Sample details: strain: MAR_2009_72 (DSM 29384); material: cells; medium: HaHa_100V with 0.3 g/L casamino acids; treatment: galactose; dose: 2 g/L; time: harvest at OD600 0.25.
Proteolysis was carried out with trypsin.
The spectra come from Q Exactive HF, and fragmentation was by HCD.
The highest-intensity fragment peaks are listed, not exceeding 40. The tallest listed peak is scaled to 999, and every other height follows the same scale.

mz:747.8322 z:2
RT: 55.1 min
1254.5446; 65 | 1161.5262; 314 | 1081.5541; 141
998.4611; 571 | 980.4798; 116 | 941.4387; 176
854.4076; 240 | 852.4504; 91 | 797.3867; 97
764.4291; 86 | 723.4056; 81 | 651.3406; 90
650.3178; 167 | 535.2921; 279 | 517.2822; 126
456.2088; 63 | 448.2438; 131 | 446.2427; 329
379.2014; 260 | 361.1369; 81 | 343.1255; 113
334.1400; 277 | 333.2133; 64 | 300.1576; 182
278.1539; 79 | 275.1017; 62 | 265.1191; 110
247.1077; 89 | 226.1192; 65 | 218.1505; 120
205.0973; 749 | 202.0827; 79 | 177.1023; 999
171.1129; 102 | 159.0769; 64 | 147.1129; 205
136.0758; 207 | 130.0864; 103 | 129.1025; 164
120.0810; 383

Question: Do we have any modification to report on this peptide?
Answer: No.

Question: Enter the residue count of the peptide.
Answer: The peptide is 14 residues long.

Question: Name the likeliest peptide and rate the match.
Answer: GFEYGSGFDGVTMK
Estimated probability: 99%
Alternatives: none found

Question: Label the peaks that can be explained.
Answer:
- 120.0810: Imm-F
- 129.1025: y1-H2O
- 130.0864: y1-NH3
- 136.0758: Imm-Y
- 147.1129: y1
- 177.1023: a2
- 202.0827: int. GSG
- 205.0973: b2
- 278.1539: y2
- 334.1400: b3
- 379.2014: y3
- 517.2822: y5-H2O
- 535.2921: y5
- 650.3178: y6
- 797.3867: y7
- 854.4076: y8
- 941.4387: y9
- 998.4611: y10
- 1161.5262: y11
Another precursor seems to contribute: LGELTQEFSGVSVK/2 at m/z 747.40, with b2 171.1129, b3 300.1576, y3 333.2133, y7 723.4056, y8 852.4504, y10 1081.5541